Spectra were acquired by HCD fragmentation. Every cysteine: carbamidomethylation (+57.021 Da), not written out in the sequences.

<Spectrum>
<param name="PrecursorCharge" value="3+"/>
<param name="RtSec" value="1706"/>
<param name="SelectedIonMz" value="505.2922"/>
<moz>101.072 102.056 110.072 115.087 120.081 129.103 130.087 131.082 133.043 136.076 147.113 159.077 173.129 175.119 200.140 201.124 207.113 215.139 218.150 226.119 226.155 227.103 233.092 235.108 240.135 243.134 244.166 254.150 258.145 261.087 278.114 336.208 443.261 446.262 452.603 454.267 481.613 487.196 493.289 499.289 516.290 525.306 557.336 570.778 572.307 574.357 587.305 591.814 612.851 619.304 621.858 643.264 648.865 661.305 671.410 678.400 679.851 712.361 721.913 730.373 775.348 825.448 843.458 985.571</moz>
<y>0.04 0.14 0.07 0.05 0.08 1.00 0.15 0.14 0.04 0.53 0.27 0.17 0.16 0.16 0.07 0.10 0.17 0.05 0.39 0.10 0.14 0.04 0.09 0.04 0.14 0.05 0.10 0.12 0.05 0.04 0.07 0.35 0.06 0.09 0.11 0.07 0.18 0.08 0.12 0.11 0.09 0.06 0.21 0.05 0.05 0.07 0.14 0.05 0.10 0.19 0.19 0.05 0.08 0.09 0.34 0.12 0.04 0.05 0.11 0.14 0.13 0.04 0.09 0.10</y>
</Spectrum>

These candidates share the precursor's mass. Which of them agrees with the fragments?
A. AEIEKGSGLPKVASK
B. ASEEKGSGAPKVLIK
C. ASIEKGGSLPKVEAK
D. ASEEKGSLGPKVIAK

The answer is C, ASIEKGGSLPKVEAK.

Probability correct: 99%
Assigned peaks: {"immonium E": 102.06, "y1-H2O": 129.10, "y1-NH3": 130.09, "a2": 131.08, "y1": 147.11, "b2": 159.08, "y2-H2O": 200.14, "y2-NH3": 201.12, "int. IE-CO": 215.14, "y2": 218.15, "int. PK": 226.16, "int. EK-H2O": 240.14, "int. IE": 243.13, "a3": 244.17, "b3-H2O": 254.15, "int. EK": 258.15, "y6²⁺": 336.21, "y4": 446.26, "y13³⁺": 452.60, "int. PKVE": 454.27, "y14³⁺": 481.61, "y10²⁺": 493.29, "precursor-H2O³⁺": 499.29, "int. PKVEA": 525.31, "y11²⁺": 557.34, "y5": 574.36, "y12-H2O²⁺": 612.85, "y12²⁺": 621.86, "b13²⁺": 648.87, "y6": 671.41, "y13²⁺": 678.40, "b8-H2O": 712.36, "y14²⁺": 721.91, "b8": 730.37, "b9-H2O": 825.45, "b9": 843.46, "y10": 985.57}